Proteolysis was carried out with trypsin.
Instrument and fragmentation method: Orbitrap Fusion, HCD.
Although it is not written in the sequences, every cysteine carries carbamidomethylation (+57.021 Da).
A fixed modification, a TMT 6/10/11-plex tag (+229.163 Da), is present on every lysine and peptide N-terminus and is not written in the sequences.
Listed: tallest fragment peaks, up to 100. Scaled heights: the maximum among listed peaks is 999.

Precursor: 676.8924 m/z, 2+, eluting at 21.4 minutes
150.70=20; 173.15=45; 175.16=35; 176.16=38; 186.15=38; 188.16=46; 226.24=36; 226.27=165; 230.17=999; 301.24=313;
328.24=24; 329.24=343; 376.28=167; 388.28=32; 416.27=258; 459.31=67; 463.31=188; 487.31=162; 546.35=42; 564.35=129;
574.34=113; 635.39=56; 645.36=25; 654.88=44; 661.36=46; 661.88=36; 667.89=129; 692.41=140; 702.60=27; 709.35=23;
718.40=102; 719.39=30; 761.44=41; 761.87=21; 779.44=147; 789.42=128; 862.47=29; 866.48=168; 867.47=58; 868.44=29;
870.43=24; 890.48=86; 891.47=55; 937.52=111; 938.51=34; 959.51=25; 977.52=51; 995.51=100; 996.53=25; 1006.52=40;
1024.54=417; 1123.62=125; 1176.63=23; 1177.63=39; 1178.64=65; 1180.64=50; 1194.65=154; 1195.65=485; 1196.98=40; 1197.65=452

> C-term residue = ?
That is lysine (K).

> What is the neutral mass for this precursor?
Computed: 1351.770 Da. Method: (m/z − 1.00728) × 2.

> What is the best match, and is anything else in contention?
VSASSGATSK (secure, 99%)

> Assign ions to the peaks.
intact tag 230.17; a1 301.24; b1 329.24; y1 376.28; a2 388.28; b2 416.27; a3 459.31; y2 463.31; b3 487.31; y3-H2O 546.35; y3 564.35; b4 574.34; y4 635.39; precursor-H2O^2+ 667.89; y5 692.41; b6 718.40; y6-H2O 761.44; y6 779.44; b7 789.42; y7 866.48; b8 890.48; y8 937.52; b9-H2O 959.51; b9 977.52; y9 1024.54

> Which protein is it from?
Isoform 5 of Calpastatin (CAST, P20810-5), residues 71 to 80.